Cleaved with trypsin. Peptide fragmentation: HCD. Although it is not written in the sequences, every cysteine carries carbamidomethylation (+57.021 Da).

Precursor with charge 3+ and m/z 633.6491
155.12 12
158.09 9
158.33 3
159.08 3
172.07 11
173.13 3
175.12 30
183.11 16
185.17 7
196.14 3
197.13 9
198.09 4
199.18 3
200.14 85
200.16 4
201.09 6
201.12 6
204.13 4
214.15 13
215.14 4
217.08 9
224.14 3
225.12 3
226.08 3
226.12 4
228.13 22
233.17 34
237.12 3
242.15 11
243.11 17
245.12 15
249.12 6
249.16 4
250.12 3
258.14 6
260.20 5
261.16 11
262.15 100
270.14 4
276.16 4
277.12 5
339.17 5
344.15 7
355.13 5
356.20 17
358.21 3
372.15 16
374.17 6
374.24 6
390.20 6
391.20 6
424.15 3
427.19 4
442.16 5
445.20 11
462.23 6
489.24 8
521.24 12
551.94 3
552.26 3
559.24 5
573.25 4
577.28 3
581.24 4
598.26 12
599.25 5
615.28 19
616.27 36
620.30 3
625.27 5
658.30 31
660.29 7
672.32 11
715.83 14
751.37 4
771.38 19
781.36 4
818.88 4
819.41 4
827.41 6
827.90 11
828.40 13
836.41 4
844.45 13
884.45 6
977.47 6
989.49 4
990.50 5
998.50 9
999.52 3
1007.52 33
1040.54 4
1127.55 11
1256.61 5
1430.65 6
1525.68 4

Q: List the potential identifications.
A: NLQLSSEENIIHMNEK (0.99)

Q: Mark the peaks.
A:
a(2)+	200.14
y(5)+	658.30
b(2)+	228.13
y(6)+	771.38
b(3)+	356.20
y(12)++	715.83
y(14)-NH3++ M+1	828.40
y(4)+	521.24
y(11)++	672.32
y(9)+	1127.55
y(14)-NH3++	827.90
y(8)+	998.50
y(7)+	884.45
y(12)+	1430.65
y(2)-H2O+	258.14
y(3)+	390.20
y(14)-H2O++	827.41
y(10)+	1256.61
b(3)-NH3+	339.17
y(2)+	276.16
y(14)++	836.41
Probably co-isolated: FIYNENINIK (2+), giving y(2)+ 260.20, b(2)+ 261.16, y(3)+ 374.24, b(6)+ 781.36, y(7)+ 844.45, y(8)+ 1007.52